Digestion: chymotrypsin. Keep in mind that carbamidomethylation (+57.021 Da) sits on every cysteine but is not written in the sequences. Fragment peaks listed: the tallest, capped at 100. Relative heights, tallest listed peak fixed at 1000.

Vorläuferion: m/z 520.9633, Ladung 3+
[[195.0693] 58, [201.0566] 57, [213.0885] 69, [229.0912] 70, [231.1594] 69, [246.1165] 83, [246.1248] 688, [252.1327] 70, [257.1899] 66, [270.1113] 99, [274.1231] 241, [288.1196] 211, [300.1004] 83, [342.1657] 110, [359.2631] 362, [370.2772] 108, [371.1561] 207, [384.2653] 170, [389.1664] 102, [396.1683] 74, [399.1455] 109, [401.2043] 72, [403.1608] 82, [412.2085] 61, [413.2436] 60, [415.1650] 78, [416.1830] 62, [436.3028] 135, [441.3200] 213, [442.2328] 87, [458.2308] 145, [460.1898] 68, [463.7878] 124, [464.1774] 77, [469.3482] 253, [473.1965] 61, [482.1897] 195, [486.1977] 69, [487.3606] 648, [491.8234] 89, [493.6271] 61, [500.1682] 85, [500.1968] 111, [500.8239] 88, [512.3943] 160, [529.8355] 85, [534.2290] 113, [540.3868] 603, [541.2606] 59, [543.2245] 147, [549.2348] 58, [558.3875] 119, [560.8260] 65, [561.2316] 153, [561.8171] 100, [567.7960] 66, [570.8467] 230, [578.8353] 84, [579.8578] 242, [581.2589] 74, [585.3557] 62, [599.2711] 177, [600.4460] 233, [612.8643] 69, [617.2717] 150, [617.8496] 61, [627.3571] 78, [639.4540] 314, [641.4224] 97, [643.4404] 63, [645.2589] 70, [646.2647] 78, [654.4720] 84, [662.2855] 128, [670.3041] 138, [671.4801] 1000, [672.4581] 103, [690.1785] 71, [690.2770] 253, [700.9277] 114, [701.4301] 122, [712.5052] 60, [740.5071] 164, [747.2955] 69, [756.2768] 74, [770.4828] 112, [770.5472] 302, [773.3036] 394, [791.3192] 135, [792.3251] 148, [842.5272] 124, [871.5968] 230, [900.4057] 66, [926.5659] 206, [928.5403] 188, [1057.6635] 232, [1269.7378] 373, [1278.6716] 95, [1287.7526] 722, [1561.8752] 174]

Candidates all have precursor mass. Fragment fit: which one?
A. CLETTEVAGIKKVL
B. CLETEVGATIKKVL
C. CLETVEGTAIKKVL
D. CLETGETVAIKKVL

The answer is D, CLETGETVAIKKVL. Matched ions (b and y): 9 for A, 9 for B, 10 for C and 17 for D.

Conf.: near certain, 99%
Assigned peaks: y(6) = 671.4801 | y(12) = 1287.7526 | a(2) = 246.1248 | y(4) = 487.3606 | b(7)-H2O = 773.3036 | y(12)-H2O = 1269.7378 | y(3) = 359.2631 | y(7) = 770.5472 | b(6) = 690.2770 | y(4)-H2O = 469.3482 | y(11)++ = 579.8578 | b(2) = 274.1231 | y(5) = 600.4460 | y(10) = 1057.6635 | y(11)-H2O++ = 570.8467 | y(8) = 871.5968 | int. AIKK = 441.3200 | int. ETG = 288.1196 | b(5) = 561.2316 | b(5)-H2O = 543.2245 | y(8)++ = 436.3028 | b(7) = 791.3192 | a(6) = 662.2855 | y(13)++ 13C = 701.4301 | y(13)++ = 700.9277 | int. TGET = 389.1664 | y(9)-H2O++ = 491.8234 | y(9)++ = 500.8239 | b(3) = 403.1608 | int. LETG = 401.2043 | b(4)-H2O = 486.1977